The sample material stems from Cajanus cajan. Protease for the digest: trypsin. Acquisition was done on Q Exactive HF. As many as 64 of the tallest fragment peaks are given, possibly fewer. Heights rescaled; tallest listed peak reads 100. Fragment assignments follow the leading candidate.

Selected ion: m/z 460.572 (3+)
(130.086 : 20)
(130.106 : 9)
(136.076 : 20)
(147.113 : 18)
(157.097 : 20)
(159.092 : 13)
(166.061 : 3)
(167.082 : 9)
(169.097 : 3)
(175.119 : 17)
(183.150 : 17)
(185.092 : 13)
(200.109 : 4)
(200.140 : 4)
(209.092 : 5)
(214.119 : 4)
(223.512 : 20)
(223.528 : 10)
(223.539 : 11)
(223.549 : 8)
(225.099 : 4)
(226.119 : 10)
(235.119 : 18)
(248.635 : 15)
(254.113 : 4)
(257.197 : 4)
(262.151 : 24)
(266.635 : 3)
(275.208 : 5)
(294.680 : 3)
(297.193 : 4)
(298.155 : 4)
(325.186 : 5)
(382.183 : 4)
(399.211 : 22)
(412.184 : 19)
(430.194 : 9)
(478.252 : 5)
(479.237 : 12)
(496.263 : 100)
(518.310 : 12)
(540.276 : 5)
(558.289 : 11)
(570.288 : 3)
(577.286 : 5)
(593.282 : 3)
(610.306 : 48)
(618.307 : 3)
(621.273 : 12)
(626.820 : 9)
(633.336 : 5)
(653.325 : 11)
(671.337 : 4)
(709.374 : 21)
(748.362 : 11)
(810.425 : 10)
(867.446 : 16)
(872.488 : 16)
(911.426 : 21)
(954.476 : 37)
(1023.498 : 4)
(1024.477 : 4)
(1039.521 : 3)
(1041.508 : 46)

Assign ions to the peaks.
y1 +R 175.12 | y2 +S 262.15 | y3 +H 399.21 | y3 2+ 200.11 | y4 +P 496.26 | y4 2+ 248.64 | y5 +N 610.31 | y6 +V 709.37 | y7 +T 810.43 | y8 +G 867.45 | y9 +S 954.48 | y10 +S 1041.51 | b6 570.29 | b7 +T 671.34 | y3-NH3 382.18 | y4-H2O 478.25 | y4-NH3 479.24 | y5-NH3 593.28 | y10-H2O 1023.50 | y10-NH3 1024.48 | b7-H2O 653.33 | internal-PS-CO 157.10 | internal-PS-H2O 167.08 | internal-PS 185.09 | internal-VN 214.12 | internal-HS 225.10 | internal-PH 235.12 | internal-PSSGT 430.19

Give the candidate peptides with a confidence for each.
(ac)-AKPSSGTVNPHSR 99%

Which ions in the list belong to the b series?
b6 and b7.

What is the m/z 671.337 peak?
m/z 671.337, ion b7, the first 7 residues (AKPSSGT), charge 1+.